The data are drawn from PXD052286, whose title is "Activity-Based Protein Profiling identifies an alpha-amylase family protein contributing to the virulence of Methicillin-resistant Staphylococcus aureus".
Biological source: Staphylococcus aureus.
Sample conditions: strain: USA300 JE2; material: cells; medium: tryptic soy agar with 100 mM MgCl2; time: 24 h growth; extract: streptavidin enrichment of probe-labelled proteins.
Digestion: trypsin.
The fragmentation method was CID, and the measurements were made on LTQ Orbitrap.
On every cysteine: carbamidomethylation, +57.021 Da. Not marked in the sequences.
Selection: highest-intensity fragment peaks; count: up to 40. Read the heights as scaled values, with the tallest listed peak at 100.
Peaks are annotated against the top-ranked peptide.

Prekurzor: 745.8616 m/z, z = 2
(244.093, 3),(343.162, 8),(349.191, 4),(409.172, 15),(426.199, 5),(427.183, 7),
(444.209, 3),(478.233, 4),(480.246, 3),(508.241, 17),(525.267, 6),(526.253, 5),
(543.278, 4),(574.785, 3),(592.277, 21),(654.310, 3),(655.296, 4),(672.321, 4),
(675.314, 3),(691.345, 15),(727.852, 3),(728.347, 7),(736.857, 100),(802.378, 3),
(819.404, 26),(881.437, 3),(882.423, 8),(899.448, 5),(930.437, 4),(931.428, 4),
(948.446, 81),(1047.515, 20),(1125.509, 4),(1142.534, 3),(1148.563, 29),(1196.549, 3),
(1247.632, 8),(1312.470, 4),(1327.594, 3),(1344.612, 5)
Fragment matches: b2 at 244.093; b3 at 343.162; y3 at 349.191; b4-18 at 426.199; b4-17 at 427.183; b4 at 444.209; y4 at 478.233; b5-18 at 525.267; b5-17 at 526.253; b5 at 543.278; y10^2+ at 574.785; y5 at 592.277; b6-18 at 654.310; b6-17 at 655.296; b6 at 672.321; y6 at 691.345; prec-18^2+ at 736.857; y7-17 at 802.378; y7 at 819.404; b8-18 at 881.437; b8-17 at 882.423; b8 at 899.448; y8-18 at 930.437; y8-17 at 931.428; y8 at 948.446; y9 at 1047.515; b10-17 at 1125.509; b10 at 1142.534; y10 at 1148.563; b11-17 at 1196.549; y11 at 1247.632; b12-17 at 1327.594; b12 at 1344.612
Possible peptides:
* QDVTVEQVNEAMK | secure
Modifications: none
Chemical formula: C61H103N17O24S
Error: +0.3 ppm
Bonds covered: 10 of 12
Measured neutral mass: 1489.709 Da
Order not fixed by the main ion series: Q1-D2, A11-M12